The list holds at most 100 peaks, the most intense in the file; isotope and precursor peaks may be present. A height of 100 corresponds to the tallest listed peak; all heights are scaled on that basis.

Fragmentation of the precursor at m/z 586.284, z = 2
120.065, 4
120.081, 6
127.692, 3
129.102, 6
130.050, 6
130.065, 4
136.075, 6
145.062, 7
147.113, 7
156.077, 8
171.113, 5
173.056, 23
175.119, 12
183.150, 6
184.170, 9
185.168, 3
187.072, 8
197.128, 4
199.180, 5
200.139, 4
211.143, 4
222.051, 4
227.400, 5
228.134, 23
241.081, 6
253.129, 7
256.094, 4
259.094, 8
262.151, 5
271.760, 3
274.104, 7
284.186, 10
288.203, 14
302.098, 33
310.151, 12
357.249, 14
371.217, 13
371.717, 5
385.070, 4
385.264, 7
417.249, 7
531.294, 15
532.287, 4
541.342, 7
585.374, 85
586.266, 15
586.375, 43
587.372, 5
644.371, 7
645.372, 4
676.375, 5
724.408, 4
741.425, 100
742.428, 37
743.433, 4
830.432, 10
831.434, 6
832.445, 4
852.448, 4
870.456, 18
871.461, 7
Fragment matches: y1 = 175.119, y2 = 288.203, y3 = 417.249, y4 = 531.294, y5 = 644.371, y6 = 741.425, y6 2+ = 371.217, b2 = 173.056, b3 = 302.098, y7-H2O = 852.448, a2 = 145.062, a3 = 274.104, PL-CO internal = 183.150, GE internal = 187.072, LN-CO internal = 200.139, PL internal = 211.143, LN internal = 228.134, EE-H2O internal = 241.081, EE internal = 259.094, y6 2+ M+1 = 371.717, y5 M+1 = 645.372, y6 M+1 = 742.428, y6 M+2 = 743.433
Proposed sequence: DGEEPLNELR - 99%
Protein: Deoxyguanosinetriphosphate triphosphohydrolase (dgt, Q8X8Y9)
Location: 164-173
Residues the ladder does not order: D1-G2

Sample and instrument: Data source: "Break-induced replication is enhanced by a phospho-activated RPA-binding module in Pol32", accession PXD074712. The study covers Escherichia coli and Saccharomyces cerevisiae. Sample conditions: material: recombinant Trx-Pol32 RBM (aa 248-264) fusion protein expressed in E. coli; treatment: in vitro kinase reaction with TAP-tagged Cka2. The proteins had been digested by trypsin. Acquired on Orbitrap Exploris 480 with HCD.